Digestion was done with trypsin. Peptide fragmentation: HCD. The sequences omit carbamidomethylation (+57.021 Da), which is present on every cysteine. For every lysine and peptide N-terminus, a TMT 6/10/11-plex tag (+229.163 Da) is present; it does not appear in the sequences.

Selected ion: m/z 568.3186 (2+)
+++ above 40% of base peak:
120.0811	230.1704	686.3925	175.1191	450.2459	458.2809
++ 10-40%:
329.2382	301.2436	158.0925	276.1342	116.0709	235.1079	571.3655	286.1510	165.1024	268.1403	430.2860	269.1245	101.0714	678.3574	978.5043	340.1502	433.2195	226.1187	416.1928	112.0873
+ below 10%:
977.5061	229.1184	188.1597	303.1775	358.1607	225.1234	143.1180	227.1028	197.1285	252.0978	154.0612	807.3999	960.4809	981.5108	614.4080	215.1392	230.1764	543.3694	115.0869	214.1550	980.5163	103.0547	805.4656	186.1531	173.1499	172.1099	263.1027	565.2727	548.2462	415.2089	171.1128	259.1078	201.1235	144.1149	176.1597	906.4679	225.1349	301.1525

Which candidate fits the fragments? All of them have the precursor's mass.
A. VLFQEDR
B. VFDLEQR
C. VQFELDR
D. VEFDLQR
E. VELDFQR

Candidate E. Count of matched b and y ions: 3 for A, 4 for B, 3 for C, 6 for D and 10 for E.

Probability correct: 99%
Interpreted peaks: y1 at 175.1191, y2 at 303.1775, y3 at 450.2459, y4 at 565.2727, y5 at 678.3574, y6 at 807.3999, b1 at 329.2382, b2 at 458.2809, b3 at 571.3655, b4 at 686.3925, y1-17 at 158.0925, y2-17 at 286.1510, y3-17 at 433.2195, y4-17 at 548.2462, a1 at 301.2436, a2 at 430.2860, a3 at 543.3694, internal LD-28 at 201.1235, internal LD at 229.1184, internal DF-28 at 235.1079, internal DF at 263.1027, internal FQ at 276.1342, internal ELD-18 at 340.1502, internal ELD at 358.1607, imm Q at 101.0714, imm R-17 at 112.0873, imm F at 120.0811, tag ion at 230.1704